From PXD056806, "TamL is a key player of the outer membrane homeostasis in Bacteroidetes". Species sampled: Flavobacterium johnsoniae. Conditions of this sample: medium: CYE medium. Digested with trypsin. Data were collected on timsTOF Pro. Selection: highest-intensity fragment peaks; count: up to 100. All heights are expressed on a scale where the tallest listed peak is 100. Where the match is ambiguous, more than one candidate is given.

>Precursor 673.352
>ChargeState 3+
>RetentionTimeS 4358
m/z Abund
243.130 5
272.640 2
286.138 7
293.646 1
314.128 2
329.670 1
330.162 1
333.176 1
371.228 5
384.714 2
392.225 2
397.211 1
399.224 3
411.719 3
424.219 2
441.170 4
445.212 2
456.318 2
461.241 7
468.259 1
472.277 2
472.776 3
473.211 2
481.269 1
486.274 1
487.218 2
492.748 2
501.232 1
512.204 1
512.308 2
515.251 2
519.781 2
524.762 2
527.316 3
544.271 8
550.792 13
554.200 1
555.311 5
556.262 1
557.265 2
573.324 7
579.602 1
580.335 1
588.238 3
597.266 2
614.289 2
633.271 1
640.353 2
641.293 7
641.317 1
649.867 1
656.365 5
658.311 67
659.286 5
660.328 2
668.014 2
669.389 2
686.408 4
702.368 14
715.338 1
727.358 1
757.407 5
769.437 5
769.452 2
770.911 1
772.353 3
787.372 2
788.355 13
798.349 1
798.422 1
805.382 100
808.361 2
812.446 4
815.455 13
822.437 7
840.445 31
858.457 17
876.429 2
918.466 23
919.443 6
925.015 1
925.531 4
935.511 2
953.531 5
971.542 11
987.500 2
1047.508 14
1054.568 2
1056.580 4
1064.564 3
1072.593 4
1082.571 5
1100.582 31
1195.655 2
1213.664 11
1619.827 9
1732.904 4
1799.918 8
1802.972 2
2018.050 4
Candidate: GDIIKETTLEIFNT[Dehydrated]QDAK (90%)
PTMs: dehydration on T14; Share of listed intensity explained: 69%; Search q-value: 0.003
Peak annotations: 272.640 (y5^2), 286.138 (b3), 333.176 (y3), 371.228 (a4), 399.224 (b4), 441.170 (internal NT[Dehydrated]QD), 472.277 (internal IKET), 473.211 (internal FNT[Dehydrated]Q), 486.274 (b9^2), 515.251 (y9-18^2), 527.316 (b5), 544.271 (y5), 550.792 (b10^2), 641.293 (y6-17), 656.365 (b6), 658.311 (y6), 757.407 (b7), 787.372 (y7-18), 788.355 (y7-17), 805.382 (y7), 840.445 (b8-18), 858.457 (b8), 918.466 (y8), 953.531 (b9-18), 971.542 (b9), 1047.508 (y9), 1072.593 (a10), 1082.571 (b10-18), 1100.582 (b10), 1195.655 (b11-18), 1213.664 (b11), 1619.827 (y14), 1732.904 (y15), 2018.050 (prec)